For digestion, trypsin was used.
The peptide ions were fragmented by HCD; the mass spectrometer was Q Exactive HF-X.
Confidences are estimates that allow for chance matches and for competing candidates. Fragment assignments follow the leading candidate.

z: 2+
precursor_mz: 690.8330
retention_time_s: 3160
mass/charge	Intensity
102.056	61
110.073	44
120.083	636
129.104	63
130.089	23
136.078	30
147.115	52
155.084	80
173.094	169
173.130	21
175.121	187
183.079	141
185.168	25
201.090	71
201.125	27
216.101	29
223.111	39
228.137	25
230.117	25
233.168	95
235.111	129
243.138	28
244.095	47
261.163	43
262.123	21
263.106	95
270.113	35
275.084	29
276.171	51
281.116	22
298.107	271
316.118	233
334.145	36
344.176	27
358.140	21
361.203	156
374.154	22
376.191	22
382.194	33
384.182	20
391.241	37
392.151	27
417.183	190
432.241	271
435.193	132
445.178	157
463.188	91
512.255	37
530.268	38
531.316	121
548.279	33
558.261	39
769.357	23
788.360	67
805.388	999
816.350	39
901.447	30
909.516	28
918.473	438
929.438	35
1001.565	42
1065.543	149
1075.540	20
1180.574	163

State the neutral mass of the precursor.
Result 1379.651 Da; calc: (m/z − 1.00728) × 2.

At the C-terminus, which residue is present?
Residue: arginine (R).

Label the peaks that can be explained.
102.056: a(1)+; 120.083: imm(F); 173.094: a(2)+; 175.121: y(1)+; 183.079: b(2)-H2O+; 201.090: b(2)+; 228.137: internal IN; 233.168: internal FI-CO; 235.111: internal DF-CO; 261.163: internal FI; 263.106: internal DF; 275.084: internal NC(+57.02); 298.107: b(3)-H2O+; 316.118: b(3)+; 334.145: internal ADF; 344.176: y(2)-NH3+; 361.203: y(2)+; 374.154: internal NC(+57.02)V; 376.191: internal DFI; 432.241: y(3)+; 435.193: a(4)+; 445.178: b(4)-H2O+; 463.188: b(4)+; 531.316: y(4)+; 558.261: b(5)-H2O+; 788.360: y(6)-NH3+; 805.388: y(6)+; 901.447: y(7)-NH3+; 918.473: y(7)+; 1065.543: y(8)+; 1180.574: y(9)+

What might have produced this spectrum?
1. EADFINC(+57.02)VAWR (99%)

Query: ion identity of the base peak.
Peak at m/z 805.388, assigned y(6)+: the last 6 residues (NCVAWR), charge 1+.

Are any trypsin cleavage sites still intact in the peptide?
None.

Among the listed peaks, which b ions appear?
b2, b3 and b4.

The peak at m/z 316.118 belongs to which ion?
Peak at m/z 316.118, assigned b(3)+: the first 3 residues (EAD), charge 1+.